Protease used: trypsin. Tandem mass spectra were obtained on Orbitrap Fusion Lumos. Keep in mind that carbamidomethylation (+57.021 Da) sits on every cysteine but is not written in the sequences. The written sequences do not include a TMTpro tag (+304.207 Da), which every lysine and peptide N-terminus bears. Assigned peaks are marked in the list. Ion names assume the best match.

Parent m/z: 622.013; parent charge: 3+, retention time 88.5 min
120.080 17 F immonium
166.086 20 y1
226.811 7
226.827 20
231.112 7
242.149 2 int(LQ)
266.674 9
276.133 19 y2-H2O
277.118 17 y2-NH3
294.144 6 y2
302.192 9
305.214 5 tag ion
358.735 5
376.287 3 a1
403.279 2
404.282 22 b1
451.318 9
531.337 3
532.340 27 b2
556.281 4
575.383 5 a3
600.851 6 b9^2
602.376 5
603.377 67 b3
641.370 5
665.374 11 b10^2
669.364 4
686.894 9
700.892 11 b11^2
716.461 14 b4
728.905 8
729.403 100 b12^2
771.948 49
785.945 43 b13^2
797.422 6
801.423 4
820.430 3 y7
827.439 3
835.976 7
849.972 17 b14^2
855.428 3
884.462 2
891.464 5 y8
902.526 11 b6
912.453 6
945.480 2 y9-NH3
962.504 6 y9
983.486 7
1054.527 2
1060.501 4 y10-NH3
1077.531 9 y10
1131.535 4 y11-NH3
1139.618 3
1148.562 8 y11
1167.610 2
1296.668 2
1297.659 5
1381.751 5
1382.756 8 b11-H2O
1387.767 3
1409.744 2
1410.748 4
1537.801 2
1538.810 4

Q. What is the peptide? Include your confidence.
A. VQALADAAREAGLQF (secure)

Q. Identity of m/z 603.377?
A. m/z 603.377 is due to b3, that is, the first 3 residues (VQA), charge 1+.

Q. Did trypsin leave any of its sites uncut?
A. The peptide has 1, after R9.

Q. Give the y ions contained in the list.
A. y1, y2, y7, y8, y9, y10 and y11.